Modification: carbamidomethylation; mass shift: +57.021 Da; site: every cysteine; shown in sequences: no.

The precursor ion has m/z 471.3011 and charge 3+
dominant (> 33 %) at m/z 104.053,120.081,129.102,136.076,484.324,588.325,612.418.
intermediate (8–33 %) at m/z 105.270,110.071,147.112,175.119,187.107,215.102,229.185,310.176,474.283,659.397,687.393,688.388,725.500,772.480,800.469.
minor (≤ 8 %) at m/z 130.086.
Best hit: RFAVNVIKPLVR
Probability correct: 99%
Mods: none | Molecular formula: C66H114N20O14 | Error: -0.6 ppm | Bond coverage: 6 of 11 | Protein: Short/branched chain specific acyl-CoA dehydrogenase, mitochondrial (acdh-3, O44549) | Location: 53-64 | Organism: Caenorhabditis elegans | Observed mass: 1410.881 Da | Order taken from the database: R1-V4, P9-V11
Labelled peaks: {"imm. F": 120.081, "y_1": 175.119, "b_4": 474.283, "y_4": 484.324, "b_5": 588.325, "y_5": 612.418, "a_6": 659.397, "b_6": 687.393, "y_6": 725.500, "a_7": 772.480, "b_7": 800.469}

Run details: The sample originates from Caenorhabditis elegans. The sample: material: whole animals, neuronal proteins labelled by TurboID; genotype: pan-neuronal pkc-1(A160E) gain of function; pan-neuronal TurboID; time: young adult; extract: streptavidin-enriched proteins, total peptides. The digestion used trypsin. Fragmentation: HCD; instrument: Q Exactive HF.